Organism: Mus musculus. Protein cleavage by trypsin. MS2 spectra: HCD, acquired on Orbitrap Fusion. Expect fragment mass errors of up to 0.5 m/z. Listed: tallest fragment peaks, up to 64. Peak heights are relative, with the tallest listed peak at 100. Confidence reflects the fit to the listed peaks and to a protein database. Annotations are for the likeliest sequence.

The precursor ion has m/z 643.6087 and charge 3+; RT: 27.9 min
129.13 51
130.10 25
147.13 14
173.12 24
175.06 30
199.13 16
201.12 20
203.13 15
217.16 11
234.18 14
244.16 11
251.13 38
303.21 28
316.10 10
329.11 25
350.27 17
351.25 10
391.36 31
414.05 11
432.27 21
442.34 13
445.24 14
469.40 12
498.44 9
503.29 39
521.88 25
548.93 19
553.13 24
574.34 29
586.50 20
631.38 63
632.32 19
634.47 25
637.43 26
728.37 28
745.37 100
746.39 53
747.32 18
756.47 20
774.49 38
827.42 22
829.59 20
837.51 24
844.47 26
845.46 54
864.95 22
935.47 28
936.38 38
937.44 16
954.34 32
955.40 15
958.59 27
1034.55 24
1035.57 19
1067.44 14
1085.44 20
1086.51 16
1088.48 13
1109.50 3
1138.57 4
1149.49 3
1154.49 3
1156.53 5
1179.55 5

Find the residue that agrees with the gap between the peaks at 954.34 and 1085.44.
gap=131.10; residue=methionine (M); residue mass=131.04

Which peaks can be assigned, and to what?
y1 (175.06) | b2 (203.13) | y2 (303.21) | y3 (432.27) | y4 (503.29) | y10++ (553.13) | y5 (574.34) | y6 (631.38) | y6 iso1 (632.32) | y7-NH3 (728.37) | y7 (745.37) | y7 iso1 (746.39) | y8-NH3 (827.42) | y8 (844.47) | b9-H2O (936.38) | b9-H2O iso1 (937.44) | b9 (954.34) | b9 iso1 (955.40) | b10-H2O (1067.44) | b10 (1085.44) | b10 iso1 (1086.51) | a11 (1156.53)

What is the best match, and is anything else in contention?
{"MAGTM[Oxidation]ETSEMVNGAAEQR": "probable, 90%"}

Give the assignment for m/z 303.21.
The peak at m/z 303.21 is assigned to y2, which represents the last 2 residues (QR), charge 1+.